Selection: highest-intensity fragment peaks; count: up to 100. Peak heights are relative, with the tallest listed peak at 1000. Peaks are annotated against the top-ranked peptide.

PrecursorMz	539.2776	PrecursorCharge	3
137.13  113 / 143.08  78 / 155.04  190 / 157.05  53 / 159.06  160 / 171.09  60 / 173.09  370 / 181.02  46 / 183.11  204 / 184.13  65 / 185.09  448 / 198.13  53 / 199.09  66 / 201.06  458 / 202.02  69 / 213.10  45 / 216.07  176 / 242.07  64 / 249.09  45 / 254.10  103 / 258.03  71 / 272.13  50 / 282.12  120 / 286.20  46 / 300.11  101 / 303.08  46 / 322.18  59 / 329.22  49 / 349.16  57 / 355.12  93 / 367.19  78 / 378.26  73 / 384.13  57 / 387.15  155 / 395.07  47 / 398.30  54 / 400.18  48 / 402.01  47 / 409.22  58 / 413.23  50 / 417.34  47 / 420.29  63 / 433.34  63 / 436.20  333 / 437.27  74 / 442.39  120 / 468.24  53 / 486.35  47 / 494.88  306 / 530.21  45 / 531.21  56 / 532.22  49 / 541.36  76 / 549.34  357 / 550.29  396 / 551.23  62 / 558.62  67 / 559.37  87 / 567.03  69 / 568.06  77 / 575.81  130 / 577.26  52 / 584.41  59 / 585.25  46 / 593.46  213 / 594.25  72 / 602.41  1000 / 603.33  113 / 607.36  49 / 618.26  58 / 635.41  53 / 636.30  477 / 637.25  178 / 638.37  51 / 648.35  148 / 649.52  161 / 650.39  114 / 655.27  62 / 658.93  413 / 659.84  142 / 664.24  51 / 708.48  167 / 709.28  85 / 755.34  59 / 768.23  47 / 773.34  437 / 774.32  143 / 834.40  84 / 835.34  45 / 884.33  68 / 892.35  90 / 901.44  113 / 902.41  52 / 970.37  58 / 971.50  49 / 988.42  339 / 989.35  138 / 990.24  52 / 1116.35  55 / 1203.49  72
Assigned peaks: y1 +R(+10) 185.09; y2 +H 322.18; y4 +GG 436.20; y5 +L 549.34; y6 +S 636.30; y7 +H 773.34; y7^2 387.15; y8 +Q 901.44; y9 +S 988.42; y9^2 494.88; y11 +SQ 1203.49; y11^2 602.41; y12^2 +L 658.93; y13^2 +V 708.48; b2 +EA 201.06; b3 +V 300.11; b4 +L 413.23; y6-H2O 618.26; y8-H2O^2 442.39; y11-H2O^2 593.46; b2-H2O 183.11; b3-H2O 282.12; a2 173.09; a3 272.13; y4 M+1 437.27; y6 M+1 637.25; y7 M+1 774.32; y8 M+1 902.41; y9 M+1 989.35
Assignment: EAVLSQSQHSLGGHR(+10)
How sure: 99%
Mods: a heavy SILAC label on R15 | Calculated monoisotopic mass: 1614.8102 Da | Matched intensity: 56% | Stretches of unproven order: E1-A2, S5-Q6

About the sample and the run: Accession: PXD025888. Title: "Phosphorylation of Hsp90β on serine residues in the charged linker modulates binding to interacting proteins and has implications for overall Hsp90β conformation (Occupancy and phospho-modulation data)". Origin (species): Homo sapiens. Analysis was carried out on Orbitrap Fusion. Fragment masses are of low resolution, good to about 0.5 m/z.